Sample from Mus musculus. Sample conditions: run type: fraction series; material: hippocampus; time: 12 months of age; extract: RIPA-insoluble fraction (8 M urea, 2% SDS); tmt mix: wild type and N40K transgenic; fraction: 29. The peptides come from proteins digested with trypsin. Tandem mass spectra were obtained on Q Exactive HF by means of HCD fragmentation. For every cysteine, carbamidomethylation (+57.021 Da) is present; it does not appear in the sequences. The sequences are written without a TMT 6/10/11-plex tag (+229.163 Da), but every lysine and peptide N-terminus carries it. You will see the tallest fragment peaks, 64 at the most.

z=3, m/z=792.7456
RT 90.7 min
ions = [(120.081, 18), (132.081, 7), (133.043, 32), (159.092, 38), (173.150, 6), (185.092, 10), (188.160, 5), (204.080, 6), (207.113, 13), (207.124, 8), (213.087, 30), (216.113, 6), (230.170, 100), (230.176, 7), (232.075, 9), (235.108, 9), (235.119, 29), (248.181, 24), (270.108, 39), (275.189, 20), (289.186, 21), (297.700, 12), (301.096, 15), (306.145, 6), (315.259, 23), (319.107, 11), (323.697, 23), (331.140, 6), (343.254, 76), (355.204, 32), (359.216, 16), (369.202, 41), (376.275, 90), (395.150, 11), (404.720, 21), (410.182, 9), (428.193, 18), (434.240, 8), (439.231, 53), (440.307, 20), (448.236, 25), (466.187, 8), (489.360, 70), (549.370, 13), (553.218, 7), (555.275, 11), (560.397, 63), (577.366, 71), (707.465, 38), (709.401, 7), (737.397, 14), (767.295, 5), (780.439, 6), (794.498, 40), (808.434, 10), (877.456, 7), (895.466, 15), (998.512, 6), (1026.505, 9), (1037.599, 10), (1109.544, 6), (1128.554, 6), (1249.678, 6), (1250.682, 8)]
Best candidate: LPHCASMTPDGWSFALK [confident]
Error: -0.9 ppm | Explained intensity: 85% | Bond coverage: 14 of 16 | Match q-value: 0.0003 | Order taken from the database: P9-D10, G11-W12
Peak labels: [(120.081, "F immonium"), (133.043, "C(cam) immonium"), (159.092, "W immonium"), (185.092, "PD-CO internal"), (204.080, "CA-CO internal"), (207.113, "SF-CO internal"), (207.124, "PH-CO internal"), (213.087, "PD internal"), (230.170, "intact tag"), (232.075, "CA internal"), (235.108, "SF internal"), (235.119, "PH internal"), (270.108, "PDG internal"), (289.186, "b3++"), (301.096, "CAS-H2O internal"), (306.145, "SFA internal"), (315.259, "a1"), (319.107, "CAS internal"), (331.140, "GWS internal"), (343.254, "b1"), (369.202, "b4++"), (376.275, "y1"), (395.150, "PHC internal"), (404.720, "b5++"), (439.231, "b6-H2O++"), (440.307, "b2"), (448.236, "b6++"), (466.187, "PHCA internal"), (489.360, "y2"), (549.370, "a3"), (553.218, "PHCAS internal"), (555.275, "b8-H2O++"), (560.397, "y3"), (577.366, "b3"), (707.465, "y4"), (709.401, "a4"), (737.397, "b4"), (780.439, "a5"), (794.498, "y5"), (808.434, "b5"), (877.456, "b6-H2O"), (895.466, "b6"), (998.512, "a7"), (1026.505, "b7"), (1037.599, "y7"), (1109.544, "b8-H2O"), (1249.678, "y9"), (1250.682, "y9 iso1")]